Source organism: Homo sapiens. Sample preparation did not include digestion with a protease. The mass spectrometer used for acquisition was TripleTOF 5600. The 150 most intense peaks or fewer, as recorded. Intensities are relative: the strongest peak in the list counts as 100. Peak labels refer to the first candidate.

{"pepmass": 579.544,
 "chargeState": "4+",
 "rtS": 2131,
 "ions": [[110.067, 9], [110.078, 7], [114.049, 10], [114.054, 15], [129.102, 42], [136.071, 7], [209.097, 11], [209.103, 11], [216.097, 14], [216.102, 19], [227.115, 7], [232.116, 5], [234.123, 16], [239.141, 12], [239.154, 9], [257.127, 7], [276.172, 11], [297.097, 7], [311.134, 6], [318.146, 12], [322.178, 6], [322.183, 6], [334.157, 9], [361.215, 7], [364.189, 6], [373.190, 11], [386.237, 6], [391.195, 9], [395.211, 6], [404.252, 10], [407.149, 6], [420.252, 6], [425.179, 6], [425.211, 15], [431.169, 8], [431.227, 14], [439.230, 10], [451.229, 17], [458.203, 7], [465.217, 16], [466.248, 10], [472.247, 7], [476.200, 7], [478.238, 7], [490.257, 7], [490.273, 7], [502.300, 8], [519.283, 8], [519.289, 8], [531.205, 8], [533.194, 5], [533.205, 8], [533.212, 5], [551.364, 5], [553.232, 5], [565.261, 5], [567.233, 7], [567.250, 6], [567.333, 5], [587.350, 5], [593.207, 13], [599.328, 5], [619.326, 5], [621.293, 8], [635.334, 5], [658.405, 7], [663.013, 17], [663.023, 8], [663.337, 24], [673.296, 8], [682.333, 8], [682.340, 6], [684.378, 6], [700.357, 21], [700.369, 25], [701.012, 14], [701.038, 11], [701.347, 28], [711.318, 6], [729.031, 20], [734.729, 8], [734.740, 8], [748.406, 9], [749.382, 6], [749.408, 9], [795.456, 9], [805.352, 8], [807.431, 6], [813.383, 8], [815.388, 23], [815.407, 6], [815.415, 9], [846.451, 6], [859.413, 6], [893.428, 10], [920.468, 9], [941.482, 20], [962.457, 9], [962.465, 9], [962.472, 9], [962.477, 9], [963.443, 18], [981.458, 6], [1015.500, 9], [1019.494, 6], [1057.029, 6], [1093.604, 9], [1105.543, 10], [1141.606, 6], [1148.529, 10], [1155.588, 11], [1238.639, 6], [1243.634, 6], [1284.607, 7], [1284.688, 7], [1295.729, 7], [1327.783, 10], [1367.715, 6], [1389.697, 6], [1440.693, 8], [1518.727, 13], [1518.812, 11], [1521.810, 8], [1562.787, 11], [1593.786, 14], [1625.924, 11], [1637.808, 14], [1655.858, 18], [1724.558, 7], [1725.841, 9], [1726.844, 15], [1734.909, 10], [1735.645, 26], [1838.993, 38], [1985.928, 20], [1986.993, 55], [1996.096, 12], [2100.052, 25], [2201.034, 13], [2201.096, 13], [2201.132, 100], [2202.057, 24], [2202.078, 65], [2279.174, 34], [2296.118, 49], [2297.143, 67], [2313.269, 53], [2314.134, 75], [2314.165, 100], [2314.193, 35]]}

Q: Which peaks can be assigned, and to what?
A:
297.097: y2
425.211: y3
700.369: y5
234.123: y5^3
815.388: y6
962.465: y7
1148.529: y8
1389.697: y10
1518.727: y11
1655.858: y12
1726.844: y13
920.468: y14^2
1986.993: y15
663.013: y15^3
701.012: y16^3
2202.078: y17
734.729: y17^3
114.054: b1
476.200: b4
682.333: y5-H2O
1243.634: y9-H2O
1637.808: y12-H2O
311.134: b3-H2O
458.203: b4-H2O
1725.841: b14-H2O
322.183: int(LAH)
391.195: int(FDK)
439.230: int(FKY)
451.229: int(LAHE)
519.289: int(DKFK)
663.337: y15^3 M+1
701.347: y16^3 M+1

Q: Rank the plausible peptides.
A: [Acetyl]-ATNFLAHEKIWFDKFKYD
Match confidence: 0.99
Could also be: none close

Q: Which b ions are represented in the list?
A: b1 and b4.

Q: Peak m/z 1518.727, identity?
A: Identity of m/z 1518.727: y11 - the last 11 residues (EKIWFDKFKYD), charge 1+.